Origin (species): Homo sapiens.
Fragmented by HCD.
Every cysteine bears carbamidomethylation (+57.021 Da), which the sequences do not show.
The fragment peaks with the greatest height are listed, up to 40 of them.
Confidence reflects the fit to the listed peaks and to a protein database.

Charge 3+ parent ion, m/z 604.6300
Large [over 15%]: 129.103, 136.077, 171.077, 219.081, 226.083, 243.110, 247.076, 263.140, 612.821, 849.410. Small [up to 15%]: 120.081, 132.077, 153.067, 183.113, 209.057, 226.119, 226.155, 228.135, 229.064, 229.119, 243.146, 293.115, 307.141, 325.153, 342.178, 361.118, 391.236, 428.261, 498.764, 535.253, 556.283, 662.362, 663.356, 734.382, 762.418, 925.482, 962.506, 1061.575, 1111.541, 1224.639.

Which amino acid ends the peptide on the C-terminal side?
F, phenylalanine.

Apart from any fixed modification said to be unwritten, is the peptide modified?
Modifications to report: none.

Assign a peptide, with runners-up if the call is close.
DMNQVLDAYENKKPF [very strong, 99%]

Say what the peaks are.
120.08: immonium F, 136.08: immonium Y, 219.08: a2+, 226.16: internal-KP, 228.14: internal-QV, 229.06: b2-H2O+, 229.12: internal-LD, 243.11: internal-NQ, 243.15: internal-NK, 247.08: b2+, 263.14: y2+, 293.12: internal-YE, 342.18: internal-NQV, 361.12: b3+, 391.24: y3+, 498.76: y8++, 535.25: internal-YENK, 556.28: y9++, 612.82: y10++, 762.42: y6+, 925.48: y7+, 1111.54: y9+, 1224.64: y10+

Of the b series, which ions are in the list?
b2 and b3.

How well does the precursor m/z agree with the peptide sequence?
Error +6.7 ppm vs. calculated m/z 604.6259.

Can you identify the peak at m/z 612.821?
At m/z 612.821: y10++, corresponding to the last 10 residues (LDAYENKKPF), charge 2+.